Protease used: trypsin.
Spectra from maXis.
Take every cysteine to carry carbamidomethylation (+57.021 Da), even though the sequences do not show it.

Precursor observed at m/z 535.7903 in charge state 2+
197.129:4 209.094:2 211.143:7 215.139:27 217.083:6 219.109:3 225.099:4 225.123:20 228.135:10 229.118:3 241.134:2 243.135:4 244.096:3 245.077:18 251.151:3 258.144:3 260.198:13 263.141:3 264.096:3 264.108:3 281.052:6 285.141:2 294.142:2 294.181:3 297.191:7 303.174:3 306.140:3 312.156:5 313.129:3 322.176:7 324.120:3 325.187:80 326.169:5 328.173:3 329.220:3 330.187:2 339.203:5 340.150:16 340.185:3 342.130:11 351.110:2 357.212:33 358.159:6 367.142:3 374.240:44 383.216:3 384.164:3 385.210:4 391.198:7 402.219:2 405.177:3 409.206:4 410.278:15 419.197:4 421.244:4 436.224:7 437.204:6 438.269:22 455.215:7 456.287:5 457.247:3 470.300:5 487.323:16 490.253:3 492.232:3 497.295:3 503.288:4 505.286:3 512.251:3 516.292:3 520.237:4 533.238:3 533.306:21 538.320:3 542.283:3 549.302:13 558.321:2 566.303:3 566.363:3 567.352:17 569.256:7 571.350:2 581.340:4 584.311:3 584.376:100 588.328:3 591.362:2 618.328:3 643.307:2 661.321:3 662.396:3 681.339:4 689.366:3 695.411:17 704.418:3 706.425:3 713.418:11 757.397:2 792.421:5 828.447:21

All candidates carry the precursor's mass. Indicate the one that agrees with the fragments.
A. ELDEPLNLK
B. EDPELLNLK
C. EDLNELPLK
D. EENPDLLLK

Chosen: A (ELDEPLNLK). How many b and y ions does each candidate match? 9 for A, 5 for B, 5 for C and 1 for D.

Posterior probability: 99%
Ions assigned: {"584.376": "y(5)", "325.187": "int. PLN", "374.240": "y(3)", "357.212": "y(6)++", "215.139": "a(2)", "438.269": "int. PLNL", "828.447": "y(7)", "225.123": "b(2)-H2O", "245.077": "int. DE", "695.411": "y(6)-H2O", "567.352": "y(5)-NH3", "487.323": "y(4)", "340.150": "b(3)-H2O", "260.198": "y(2)", "342.130": "int. DEP", "713.418": "y(6)", "228.135": "int. LN", "455.215": "int. LDEP", "322.176": "int. EPL-H2O", "211.143": "int. PL", "217.083": "int. DE-CO", "358.159": "b(3)", "470.300": "y(4)-NH3", "243.135": "b(2)", "229.118": "int. LD", "340.185": "int. EPL", "324.120": "int. DEP-H2O"}